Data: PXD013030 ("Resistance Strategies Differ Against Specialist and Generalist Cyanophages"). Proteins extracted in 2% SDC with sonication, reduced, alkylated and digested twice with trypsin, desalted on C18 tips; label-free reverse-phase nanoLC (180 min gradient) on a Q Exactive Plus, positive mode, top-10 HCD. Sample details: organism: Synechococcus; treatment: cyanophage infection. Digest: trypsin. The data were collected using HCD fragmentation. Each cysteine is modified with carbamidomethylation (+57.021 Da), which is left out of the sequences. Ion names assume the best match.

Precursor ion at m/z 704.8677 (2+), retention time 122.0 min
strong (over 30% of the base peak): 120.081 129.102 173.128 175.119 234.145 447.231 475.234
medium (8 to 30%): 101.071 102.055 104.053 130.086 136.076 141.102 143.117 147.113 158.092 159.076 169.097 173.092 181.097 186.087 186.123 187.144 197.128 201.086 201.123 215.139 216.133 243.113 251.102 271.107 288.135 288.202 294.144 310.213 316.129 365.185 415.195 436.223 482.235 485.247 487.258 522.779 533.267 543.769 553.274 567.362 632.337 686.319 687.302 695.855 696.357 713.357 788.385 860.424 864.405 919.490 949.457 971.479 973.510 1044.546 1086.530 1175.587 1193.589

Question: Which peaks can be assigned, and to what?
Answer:
147.113	y1 +K
234.145	y2 +S
365.185	y3 +M
436.223	y4 +A
485.247	b4
713.357	b6 +EV
860.424	b7 +F
973.510	b8 +L
487.258	b8++
1044.546	b9 +A
522.779	b9++
1175.587	b10 +M
129.102	y1-H2O
130.086	y1-NH3
216.133	y2-H2O
695.855	precursor-H2O++
696.357	precursor-NH3++
102.055	E immonium
104.053	M immonium
120.081	F immonium

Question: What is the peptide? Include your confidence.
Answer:
* RVNDEVFLAMSK, high

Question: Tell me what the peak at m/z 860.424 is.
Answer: It is b7 at m/z 860.424: the first 7 residues (RVNDEVF), charge 1+.

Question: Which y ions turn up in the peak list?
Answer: y1, y2, y3 and y4.

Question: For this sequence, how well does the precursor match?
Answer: m/z calculated: 704.8663. Resulting error: +2.0 ppm.